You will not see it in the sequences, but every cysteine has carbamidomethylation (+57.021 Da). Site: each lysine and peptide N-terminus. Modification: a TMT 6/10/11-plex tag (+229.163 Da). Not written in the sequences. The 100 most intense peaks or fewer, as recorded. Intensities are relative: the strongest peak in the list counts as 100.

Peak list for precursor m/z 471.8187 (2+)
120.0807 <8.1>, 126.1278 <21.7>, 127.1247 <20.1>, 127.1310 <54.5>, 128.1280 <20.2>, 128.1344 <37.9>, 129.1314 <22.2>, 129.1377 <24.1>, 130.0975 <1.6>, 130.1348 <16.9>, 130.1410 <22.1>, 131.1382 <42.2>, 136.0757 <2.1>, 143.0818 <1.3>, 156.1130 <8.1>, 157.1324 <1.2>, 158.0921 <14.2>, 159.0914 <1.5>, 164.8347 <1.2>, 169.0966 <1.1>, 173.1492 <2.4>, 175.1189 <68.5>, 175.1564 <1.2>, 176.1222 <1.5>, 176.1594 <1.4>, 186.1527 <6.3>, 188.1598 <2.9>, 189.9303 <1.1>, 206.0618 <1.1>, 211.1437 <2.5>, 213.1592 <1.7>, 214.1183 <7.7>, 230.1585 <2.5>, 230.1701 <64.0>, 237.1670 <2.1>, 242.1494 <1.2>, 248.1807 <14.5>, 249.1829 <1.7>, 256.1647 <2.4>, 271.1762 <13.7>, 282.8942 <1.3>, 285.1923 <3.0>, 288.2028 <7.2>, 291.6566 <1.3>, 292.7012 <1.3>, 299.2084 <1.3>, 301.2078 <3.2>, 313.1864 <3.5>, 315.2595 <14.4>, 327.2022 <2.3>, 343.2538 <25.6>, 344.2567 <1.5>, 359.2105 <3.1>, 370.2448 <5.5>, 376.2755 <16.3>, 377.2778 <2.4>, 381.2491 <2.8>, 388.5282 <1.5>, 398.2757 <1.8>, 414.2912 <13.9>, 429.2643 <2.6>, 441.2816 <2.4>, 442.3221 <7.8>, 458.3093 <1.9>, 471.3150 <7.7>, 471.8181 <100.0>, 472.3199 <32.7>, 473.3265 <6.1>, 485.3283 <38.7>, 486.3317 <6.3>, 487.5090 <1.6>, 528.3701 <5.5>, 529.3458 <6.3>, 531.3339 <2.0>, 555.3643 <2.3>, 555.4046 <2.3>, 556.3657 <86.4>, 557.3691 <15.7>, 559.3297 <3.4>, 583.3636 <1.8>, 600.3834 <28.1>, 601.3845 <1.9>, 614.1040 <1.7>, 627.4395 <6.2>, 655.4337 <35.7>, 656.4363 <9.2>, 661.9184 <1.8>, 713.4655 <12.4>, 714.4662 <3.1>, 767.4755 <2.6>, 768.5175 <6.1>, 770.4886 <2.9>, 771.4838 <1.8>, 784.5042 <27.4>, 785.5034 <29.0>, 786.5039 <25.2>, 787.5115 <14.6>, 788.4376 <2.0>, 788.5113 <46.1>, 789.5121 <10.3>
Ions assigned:
471.82	parent++
556.37	b4
175.12	y1
230.17	cleaved tag
127.13	reporter
131.14	reporter
485.33	b3
128.13	reporter
655.43	b5
472.32	parent++ iso1
600.38	y6
343.25	b1
129.14	reporter
129.13	reporter
130.14	reporter
126.13	reporter
128.13	reporter
127.12	reporter
130.13	reporter
557.37	b4 iso1
315.26	a1
158.09	y1-NH3
414.29	b2
271.18	y2-NH3
656.44	b5 iso1
214.12	internal AAA
288.20	y2
486.33	b3 iso1
529.35	y5
627.44	a5
768.52	b6
528.37	a4
370.24	y3-NH3
313.19	internal AAAV
441.28	y4-NH3
458.31	y4
601.38	y6 iso1
213.16	internal VL
344.26	b1 iso1
176.12	y1 iso1
143.08	internal AA
242.15	internal AAV
Putative peptide: LAAAVLR
Match confidence: very strong, 99%
Modifications: only the fixed ones
Molecular formula: C40[13C]4H80N11[15N]O10
Precursor mass error: +0.4 ppm
Backbone bonds with an ion: 6 of 6
Protein: Ankyrin repeat and KH domain-containing protein 1 (ANKHD1, Q8IWZ3)
Protein positions: 79-85
Protein's organism: Homo sapiens
Residues whose order the peaks leave open: none

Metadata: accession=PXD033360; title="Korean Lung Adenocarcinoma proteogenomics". Sampled organism(s): Homo sapiens. The sample: material: lung tissue; clinical group: never-smoker lung adenocarcinoma without EGFR or ALK alteration; extract: tryptic peptides, high-pH reversed-phase fraction, global proteome; fraction: 21. The peptides result from digestion with trypsin. These are HCD spectra acquired on Q Exactive.